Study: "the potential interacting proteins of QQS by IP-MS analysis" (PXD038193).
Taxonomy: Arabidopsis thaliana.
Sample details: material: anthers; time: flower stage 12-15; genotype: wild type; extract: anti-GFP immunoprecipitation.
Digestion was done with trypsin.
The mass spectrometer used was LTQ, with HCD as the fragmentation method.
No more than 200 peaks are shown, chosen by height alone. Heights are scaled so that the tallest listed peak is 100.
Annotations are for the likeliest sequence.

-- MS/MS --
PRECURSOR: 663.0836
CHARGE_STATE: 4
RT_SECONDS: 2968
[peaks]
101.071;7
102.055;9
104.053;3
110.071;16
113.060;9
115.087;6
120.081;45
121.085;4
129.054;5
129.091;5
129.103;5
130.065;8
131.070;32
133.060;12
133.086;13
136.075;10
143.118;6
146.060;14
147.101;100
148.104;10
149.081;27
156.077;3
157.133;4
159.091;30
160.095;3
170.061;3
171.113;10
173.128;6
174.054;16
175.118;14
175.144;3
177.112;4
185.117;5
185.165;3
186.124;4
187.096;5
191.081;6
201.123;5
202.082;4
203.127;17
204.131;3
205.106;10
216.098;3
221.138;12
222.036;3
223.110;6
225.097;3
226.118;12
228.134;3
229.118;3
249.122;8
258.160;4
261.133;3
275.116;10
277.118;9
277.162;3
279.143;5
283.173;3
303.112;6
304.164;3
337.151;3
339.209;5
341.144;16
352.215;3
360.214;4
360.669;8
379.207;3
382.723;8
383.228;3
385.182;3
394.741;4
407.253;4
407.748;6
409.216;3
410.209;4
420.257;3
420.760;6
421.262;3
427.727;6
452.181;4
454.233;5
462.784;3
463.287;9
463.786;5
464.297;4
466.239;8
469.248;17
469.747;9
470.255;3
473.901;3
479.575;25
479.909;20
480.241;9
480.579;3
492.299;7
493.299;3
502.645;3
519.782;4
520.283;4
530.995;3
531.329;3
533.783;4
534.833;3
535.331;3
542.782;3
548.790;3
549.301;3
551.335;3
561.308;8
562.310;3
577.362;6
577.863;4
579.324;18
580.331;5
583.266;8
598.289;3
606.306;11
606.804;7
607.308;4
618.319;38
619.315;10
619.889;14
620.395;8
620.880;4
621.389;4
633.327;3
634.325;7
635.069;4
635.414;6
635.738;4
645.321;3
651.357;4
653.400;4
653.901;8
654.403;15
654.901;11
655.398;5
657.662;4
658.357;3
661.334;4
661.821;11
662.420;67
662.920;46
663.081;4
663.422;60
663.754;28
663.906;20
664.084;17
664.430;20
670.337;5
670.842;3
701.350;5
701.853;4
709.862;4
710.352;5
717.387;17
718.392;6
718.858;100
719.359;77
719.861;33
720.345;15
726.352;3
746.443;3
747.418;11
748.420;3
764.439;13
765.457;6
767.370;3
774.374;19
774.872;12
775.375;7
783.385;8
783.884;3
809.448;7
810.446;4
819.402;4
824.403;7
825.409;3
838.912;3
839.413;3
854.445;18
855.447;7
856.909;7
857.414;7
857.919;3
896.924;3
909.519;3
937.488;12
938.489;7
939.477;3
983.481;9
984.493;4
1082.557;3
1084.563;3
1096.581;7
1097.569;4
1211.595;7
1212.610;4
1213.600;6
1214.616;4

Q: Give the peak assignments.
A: 101.071 immonium Q, 102.055 immonium E, 110.071 immonium H, 120.081 immonium F, 121.085 immonium F 13C, 143.118 a2, 159.091 immonium W, 160.095 immonium W 13C, 171.113 b2, 173.128 SI-CO internal, 175.118 y1, 201.123 SI internal, 202.082 GGS internal, 225.097 HS internal, 226.118 PQ internal, 229.118 DL internal, 249.122 FE-CO internal, 277.118 FE internal, 304.164 y2, 341.144 PQD internal, 379.207 GIAH internal, 409.216 IAHS internal, 427.727 y8++, 454.233 PQDL internal, 464.297 a5, 469.248 b9++, 469.747 b9++ 13C, 479.575 y13+++, 479.909 y13+++ 13C, 480.241 y13+++ 13C2, 480.579 y13+++ 13C3, 492.299 b5, 493.299 b5 13C, 533.783 b10-H2O++, 542.782 b10++, 548.790 y10++, 561.308 y5, 562.310 y5 13C, 579.324 b6, 580.331 b6 13C, 598.289 b11-H2O++, 606.306 y11++, 606.804 y11++ 13C, 607.308 y11++ 13C2, 618.319 y6, 658.357 b7-H2O, 661.334 y12-H2O++, 663.081 precursor++++, 670.337 y12++, 670.842 y12++ 13C, 709.862 y13-H2O++, 710.352 y13-NH3++, 717.387 y7, 718.392 y7 13C, 718.858 y13++, 719.359 y13++ 13C, 719.861 y13++ 13C2, 747.418 b8, 748.420 b8 13C, 774.374 y14-H2O++, 774.872 y14-H2O++ 13C, 775.375 y14-H2O++ 13C2, 783.385 y14++, 783.884 y14++ 13C, 854.445 y8, 855.447 y8 13C, 856.909 y15++, 857.414 y15++ 13C, 857.919 y15++ 13C2, 937.488 b9, 938.489 b9 13C, 983.481 y9, 984.493 y9 13C, 1084.563 b10, 1096.581 y10, 1211.595 y11, 1213.600 b11

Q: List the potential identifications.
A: IGIAHSPAW[+3.9949]FEPQDLEHVGGSIER
Conf.: very likely

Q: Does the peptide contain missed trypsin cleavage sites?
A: None present.

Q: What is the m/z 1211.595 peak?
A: m/z 1211.595, ion y11, the last 11 residues (DLEHVGGSIER), charge 1+.

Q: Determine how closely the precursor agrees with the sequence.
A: Taking 663.0819 as the calculated m/z, the error equals +2.6 ppm.

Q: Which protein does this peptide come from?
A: Beta-D-glucopyranosyl abscisate beta-glucosidase (BGLU18, Q9SE50), residues 275 to 298; it is shared, with other genes numbering 2.